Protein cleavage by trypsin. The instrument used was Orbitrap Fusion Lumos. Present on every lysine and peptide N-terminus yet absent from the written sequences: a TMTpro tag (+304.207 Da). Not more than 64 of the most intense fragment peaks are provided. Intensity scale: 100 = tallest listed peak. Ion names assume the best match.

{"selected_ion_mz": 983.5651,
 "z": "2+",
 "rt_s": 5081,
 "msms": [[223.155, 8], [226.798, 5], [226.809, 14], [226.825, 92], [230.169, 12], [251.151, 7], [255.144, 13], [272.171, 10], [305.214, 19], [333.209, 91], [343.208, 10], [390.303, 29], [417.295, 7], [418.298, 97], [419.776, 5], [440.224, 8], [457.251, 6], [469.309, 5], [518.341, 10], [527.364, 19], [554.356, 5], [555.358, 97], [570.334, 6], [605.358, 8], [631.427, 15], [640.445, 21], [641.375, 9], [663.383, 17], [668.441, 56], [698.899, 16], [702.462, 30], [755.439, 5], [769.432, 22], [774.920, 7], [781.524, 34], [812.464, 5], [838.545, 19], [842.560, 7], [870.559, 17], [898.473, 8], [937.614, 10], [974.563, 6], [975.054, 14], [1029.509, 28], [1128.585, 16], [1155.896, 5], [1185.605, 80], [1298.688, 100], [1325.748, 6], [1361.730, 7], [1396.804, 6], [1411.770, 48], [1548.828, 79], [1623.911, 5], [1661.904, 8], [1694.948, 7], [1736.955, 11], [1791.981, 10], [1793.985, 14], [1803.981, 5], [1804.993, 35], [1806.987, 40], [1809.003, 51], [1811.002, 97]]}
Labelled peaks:
* 223.155 = int(HI-CO)
* 251.151 = int(HI)
* 255.144 = y2-NH3+
* 272.171 = y2+
* 305.214 = cleaved tag
* 343.208 = y3+
* 390.303 = a1+
* 418.298 = b1+
* 440.224 = y4-NH3+
* 457.251 = y4+
* 527.364 = a2+
* 555.358 = b2+
* 570.334 = y5+
* 640.445 = a3+
* 641.375 = y6+
* 663.383 = b9++
* 668.441 = b3+
* 698.899 = b10++
* 755.439 = b11++
* 769.432 = y7+
* 774.920 = y14++
* 781.524 = b4+
* 812.464 = b12++
* 838.545 = b5+
* 898.473 = y8+
* 937.614 = b6+
* 974.563 = precursor-H2O++
* 975.054 = precursor-NH3++
* 1029.509 = y9+
* 1128.585 = y10+
* 1185.605 = y11+
* 1298.688 = y12+
* 1325.748 = b9+
* 1396.804 = b10+
* 1411.770 = y13+
* 1548.828 = y14+
* 1623.911 = b12+
* 1694.948 = b13+
Potential peptides:
#1 LHILGVMEQAINAPR (near certain, 99%)
Elemental formula: C81[13C]7H149N23[15N]2O23S | Mass error: +0.1 ppm | Bond coverage: 13 of 14